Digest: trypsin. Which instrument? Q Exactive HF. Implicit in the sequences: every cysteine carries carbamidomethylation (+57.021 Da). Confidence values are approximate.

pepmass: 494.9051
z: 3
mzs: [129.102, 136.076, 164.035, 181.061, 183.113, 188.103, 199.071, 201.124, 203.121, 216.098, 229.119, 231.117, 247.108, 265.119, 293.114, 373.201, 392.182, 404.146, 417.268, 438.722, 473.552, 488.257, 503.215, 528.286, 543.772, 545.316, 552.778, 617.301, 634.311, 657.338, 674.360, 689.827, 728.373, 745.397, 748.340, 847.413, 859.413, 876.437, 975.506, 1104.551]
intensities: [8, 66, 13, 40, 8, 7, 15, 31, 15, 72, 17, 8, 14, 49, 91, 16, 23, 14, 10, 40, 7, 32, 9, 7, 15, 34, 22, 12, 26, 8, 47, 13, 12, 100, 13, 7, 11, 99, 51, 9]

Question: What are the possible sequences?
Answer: SQYEVMAEQNRK
Reliability: confident, 99%

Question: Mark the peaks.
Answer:
745.397  y6
876.437  y7
293.114  YE internal
216.098  b2
136.076  immonium Y
975.506  y8
265.119  YE-CO internal
674.360  y5
438.722  y7 2+
545.316  y4
488.257  y8 2+
201.124  EV-CO internal
634.311  y10 2+
392.182  YEV internal
552.778  y9 2+
229.119  EV internal
373.201  y6 2+
543.772  y9-H2O 2+
199.071  b2-NH3
203.121  VM-CO internal
689.827  y11-NH3 2+
728.373  y6-NH3
859.413  y7-NH3
1104.551  y9
129.102  y1-H2O
657.338  y5-NH3
231.117  VM internal
188.103  a2
528.286  y4-NH3

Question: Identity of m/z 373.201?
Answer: m/z 373.201 is identified as y6 2+, representing the last 6 residues (AEQNRK), charge 2+.

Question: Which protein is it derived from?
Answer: Keratin, type I cytoskeletal 19 (KRT19, P08727), residues 254 to 265.